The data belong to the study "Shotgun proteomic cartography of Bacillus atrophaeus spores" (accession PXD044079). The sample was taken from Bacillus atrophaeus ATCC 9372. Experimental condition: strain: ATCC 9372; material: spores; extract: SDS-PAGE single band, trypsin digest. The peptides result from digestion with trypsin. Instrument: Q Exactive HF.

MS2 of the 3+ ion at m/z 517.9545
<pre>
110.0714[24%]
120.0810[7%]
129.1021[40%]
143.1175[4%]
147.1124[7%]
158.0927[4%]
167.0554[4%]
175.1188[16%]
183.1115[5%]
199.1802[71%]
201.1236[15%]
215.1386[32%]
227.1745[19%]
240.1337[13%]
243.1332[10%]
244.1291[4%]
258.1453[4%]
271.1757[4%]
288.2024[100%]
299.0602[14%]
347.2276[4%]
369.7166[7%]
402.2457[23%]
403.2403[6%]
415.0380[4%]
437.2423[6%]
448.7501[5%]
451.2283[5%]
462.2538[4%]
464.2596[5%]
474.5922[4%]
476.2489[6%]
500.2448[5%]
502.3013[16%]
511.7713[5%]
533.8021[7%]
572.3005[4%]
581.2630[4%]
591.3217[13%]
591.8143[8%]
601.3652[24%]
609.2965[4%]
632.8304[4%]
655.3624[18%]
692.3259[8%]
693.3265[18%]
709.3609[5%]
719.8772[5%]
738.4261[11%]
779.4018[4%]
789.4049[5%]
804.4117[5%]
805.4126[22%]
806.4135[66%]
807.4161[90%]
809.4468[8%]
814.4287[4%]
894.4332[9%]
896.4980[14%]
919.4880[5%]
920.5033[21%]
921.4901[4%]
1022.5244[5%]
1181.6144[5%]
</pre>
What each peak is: 175.1188 -> y1 +R | 288.2024 -> y2 +L | 502.3013 -> y4 +VD | 601.3652 -> y5 +V | 738.4261 -> y6 +H | 369.7166 -> y6++ | 896.4980 -> y8 +SA | 448.7501 -> y8++ | 533.8021 -> y10++ +GI | 1181.6144 -> y11 +D | 591.3217 -> y11++ | 655.3624 -> y12++ +K | 437.2423 -> y12+++ | 719.8772 -> y13++ +E | 243.1332 -> b2 +LE | 814.4287 -> b8 | 476.2489 -> b9++ +H | 632.8304 -> b12++ +VVD | 158.0927 -> y1-NH3 | 271.1757 -> y2-NH3 | 215.1386 -> a2 | 240.1337 -> internal-GIS-H2O | 258.1453 -> internal-GIS | 451.2283 -> internal-HVVD | 110.0714 -> immonium H
Possible identities:
  LEKDGISAHVVDLR	very strong
Chemical formula: C67H114N20O22
Precursor mass error: +0.0 ppm
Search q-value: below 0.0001
Protein: Branched-chain alpha-keto acid dehydrogenase E1 subunit (BATR1942_10325, A0ABM5LYK0)
Taxon: Bacillus atrophaeus
Precursor neutral mass: 1550.842 Da
Order not fixed by the main ion series: G5-I6, S7-A8, V11-D12